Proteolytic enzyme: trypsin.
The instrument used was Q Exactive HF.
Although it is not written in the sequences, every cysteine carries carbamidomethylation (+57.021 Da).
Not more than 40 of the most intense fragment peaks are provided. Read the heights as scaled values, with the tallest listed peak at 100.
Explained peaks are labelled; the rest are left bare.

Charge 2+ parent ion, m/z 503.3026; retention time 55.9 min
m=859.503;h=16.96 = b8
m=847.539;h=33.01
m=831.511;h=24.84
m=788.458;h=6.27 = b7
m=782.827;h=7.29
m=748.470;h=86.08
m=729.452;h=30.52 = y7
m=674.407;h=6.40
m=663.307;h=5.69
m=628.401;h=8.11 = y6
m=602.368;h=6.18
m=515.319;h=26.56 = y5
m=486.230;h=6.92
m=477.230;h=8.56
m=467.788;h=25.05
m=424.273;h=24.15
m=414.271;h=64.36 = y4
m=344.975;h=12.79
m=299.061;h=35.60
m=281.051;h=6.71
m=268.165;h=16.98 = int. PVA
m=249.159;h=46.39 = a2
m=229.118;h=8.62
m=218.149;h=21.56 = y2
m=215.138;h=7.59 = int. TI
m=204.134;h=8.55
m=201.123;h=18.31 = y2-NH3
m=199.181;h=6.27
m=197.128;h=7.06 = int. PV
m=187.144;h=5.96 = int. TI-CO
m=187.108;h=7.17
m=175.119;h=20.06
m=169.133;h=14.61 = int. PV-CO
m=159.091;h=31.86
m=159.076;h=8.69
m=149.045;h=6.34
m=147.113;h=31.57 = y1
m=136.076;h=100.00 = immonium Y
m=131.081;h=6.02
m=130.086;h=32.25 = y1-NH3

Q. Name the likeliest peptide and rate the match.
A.
1. LYTITPVAK - 0.99

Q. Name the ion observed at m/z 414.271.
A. The peak at m/z 414.271 belongs to y4, i.e. the last 4 residues (PVAK), charge 1+.

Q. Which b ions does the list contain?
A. b7 and b8.